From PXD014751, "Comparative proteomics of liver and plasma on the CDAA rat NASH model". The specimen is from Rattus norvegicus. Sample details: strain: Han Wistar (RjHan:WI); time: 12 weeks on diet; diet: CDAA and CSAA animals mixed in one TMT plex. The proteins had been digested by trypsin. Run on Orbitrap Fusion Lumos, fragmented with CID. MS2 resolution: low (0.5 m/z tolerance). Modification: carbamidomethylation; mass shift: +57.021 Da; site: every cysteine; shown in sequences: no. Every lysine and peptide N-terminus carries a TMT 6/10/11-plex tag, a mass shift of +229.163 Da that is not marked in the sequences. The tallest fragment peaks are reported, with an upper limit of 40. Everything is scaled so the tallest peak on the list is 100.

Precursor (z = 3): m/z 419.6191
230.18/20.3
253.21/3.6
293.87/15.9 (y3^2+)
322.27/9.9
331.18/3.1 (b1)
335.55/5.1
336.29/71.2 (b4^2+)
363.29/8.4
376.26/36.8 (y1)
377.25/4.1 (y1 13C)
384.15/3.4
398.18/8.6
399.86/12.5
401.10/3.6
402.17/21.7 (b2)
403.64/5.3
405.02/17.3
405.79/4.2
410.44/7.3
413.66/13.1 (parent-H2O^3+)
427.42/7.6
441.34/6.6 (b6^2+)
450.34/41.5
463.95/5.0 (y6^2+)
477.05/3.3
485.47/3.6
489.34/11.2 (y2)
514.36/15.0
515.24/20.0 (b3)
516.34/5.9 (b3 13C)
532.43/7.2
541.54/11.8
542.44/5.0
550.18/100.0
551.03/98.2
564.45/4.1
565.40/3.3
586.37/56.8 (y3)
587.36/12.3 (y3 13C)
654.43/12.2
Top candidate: TALRPLK - very likely, 90% / TAIRPLK - long shot, 5%
I/L variants: identical fragment masses.
Chemical formula: C52[13C]8H107N13[15N]2O13
Theoretical neutral mass: 1255.8382 Da
Precursor mass error: -2.2 ppm
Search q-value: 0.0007
Observed mass: 1255.835 Da
Order not shown by the fragments: none